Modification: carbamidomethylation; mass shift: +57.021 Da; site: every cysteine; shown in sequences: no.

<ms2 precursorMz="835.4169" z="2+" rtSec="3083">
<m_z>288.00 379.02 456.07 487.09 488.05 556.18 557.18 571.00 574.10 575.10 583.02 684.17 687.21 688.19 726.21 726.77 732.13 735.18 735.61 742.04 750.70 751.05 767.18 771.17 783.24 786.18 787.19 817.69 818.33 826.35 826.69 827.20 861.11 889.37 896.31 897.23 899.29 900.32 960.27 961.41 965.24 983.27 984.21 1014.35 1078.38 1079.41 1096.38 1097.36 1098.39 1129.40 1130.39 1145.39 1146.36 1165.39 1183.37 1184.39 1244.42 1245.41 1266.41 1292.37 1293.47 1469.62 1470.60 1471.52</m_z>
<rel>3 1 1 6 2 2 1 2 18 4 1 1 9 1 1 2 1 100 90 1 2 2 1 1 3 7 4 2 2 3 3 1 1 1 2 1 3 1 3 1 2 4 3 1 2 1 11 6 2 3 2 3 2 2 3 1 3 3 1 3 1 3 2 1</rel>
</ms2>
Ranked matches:
* VTPQDDDLVISPADGK (confidence 99%)
Modified residues: none; Formula: C71H116N18O28; Precursor mass error: -0.8 ppm; Bonds covered: 7 of 15; Measured neutral mass: 1668.819 Da; Stretches of unproven order: V1-T2, P3-Q4, L8-V9, P12-K16
Labelled peaks: 487.09: y5, 574.10: y6, 687.21: y7, 899.29: y9, 1129.40: y11, 1244.42: y12, 1469.62: y14, 735.18: y14++, 983.27: b9, 1096.38: b10, 1183.37: b11, 965.24: b9-H2O, 1165.39: b11-H2O, 826.35: precursor-H2O++, 488.05: y5 isotope, 575.10: y6 isotope, 688.19: y7 isotope, 900.32: y9 isotope, 984.21: b9 isotope, 1097.36: b10 isotope, 1130.39: y11 isotope, 1184.39: b11 isotope, 1245.41: y12 isotope, 1470.60: y14 isotope

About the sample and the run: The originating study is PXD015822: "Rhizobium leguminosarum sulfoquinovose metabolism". Origin (species): Rhizobium cf. leguminosarum. The study examines how Rhizobium leguminosarum metabolises sulfoquinovose by comparing whole-cell proteomes of cultures grown with and without sulfoquinovose. Five biological replicates per growth condition were analysed by label-free quantification. The proteins had been digested by trypsin. The instrument was LTQ Orbitrap Elite, and the fragmentation method was CID. Fragment masses are of low resolution, good to about 0.5 m/z.